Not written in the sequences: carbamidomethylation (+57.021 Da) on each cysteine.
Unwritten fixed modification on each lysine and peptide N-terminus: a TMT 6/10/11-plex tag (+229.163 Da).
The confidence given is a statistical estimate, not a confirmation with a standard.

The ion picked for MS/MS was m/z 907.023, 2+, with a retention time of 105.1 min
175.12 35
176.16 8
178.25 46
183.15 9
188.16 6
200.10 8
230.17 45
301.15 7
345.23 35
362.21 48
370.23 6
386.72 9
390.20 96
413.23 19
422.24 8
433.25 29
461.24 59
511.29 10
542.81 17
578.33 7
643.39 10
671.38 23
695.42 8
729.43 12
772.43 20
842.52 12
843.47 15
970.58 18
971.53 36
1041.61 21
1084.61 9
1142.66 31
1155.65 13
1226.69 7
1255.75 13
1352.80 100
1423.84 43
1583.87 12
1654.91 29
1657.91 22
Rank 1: CAPITAQLAALEAVR
Probability correct: 0.99
Modified residues: only the fixed ones
Elemental formula: C76[13C]4H138N21[15N]O23S
Calculated monoisotopic mass: 1812.0130 Da
Intensity explained: 78%
Backbone bonds with an ion: 12 of 14
Protein: Aminotransferase (Dhaf_2403, B8FTJ7)
Organism: Desulfitobacterium hafniense
Precursor neutral mass: 1812.031 Da
Order not fixed by the main ion series: L11-E12, A13-V14
Fragment assignments: y13+ 1352.80; b1+ 390.20; b2+ 461.24; a1+ 362.21; cleaved tag 230.17; y14+ 1423.84; b7+ 971.53; y3+ 345.23; y1+ 175.12; y11+ 1142.66; a2+ 433.25; b4+ 671.38; y10+ 1041.61; b5+ 772.43; y9+ 970.58; b6+ 843.47; y12+ 1255.75; b9+ 1155.65; y8+ 842.52; y7+ 729.43; a4+ 643.39; int PITAQ 511.29; b8+ 1084.61; int AQ 200.10; int TAQ 301.15; b10+ 1226.69

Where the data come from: The origin of the sample is Desulfitobacterium hafniense DCB-2. Proteins were digested with trypsin. Instrument = Orbitrap Fusion Lumos; fragmentation = HCD.